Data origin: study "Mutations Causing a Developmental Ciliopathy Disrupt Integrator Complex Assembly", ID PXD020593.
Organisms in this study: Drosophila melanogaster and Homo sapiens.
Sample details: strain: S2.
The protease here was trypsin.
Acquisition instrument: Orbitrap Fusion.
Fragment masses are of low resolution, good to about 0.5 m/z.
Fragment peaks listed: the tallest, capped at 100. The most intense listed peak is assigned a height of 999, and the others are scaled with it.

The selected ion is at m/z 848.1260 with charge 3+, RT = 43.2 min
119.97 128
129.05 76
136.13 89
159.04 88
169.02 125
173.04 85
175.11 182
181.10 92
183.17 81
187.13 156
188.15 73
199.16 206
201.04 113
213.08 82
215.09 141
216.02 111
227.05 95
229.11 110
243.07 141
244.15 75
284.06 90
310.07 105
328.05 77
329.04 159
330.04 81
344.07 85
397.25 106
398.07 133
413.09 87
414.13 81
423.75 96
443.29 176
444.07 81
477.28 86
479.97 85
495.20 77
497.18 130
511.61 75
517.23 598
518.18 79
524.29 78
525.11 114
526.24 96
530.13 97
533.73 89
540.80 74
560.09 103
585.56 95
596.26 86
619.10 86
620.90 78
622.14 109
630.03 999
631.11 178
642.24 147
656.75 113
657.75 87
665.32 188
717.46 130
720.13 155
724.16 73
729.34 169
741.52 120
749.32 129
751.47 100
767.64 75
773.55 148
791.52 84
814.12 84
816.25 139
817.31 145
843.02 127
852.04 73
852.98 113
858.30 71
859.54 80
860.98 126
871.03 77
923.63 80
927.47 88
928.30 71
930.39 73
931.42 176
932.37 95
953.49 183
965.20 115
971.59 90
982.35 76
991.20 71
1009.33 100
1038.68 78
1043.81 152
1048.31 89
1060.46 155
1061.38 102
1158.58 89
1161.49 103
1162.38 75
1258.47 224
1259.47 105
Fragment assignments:
- y12^2, 630.03
- y5, 517.23
- y12, 1258.47
- y13^2, 665.32
- y1, 175.11
- y9, 931.42
- y7, 729.34
- b3, 329.04
- y10, 1060.46
- y8, 816.25
- b4-H2O, 398.07
- b5-H2O, 497.18
- y12 13C, 1259.47
- y11, 1161.49
- y10 13C, 1061.38
- y9 13C, 932.37
- y5 13C, 518.18
- y12-H2O^2, 620.90
- y11 13C, 1162.38
Top candidate: NTLSVLLETLEAPTEDSVLGALTR (99%)
PTMs: none | Elemental formula: C110H188N28O40 | Precursor mass error: +0.9 ppm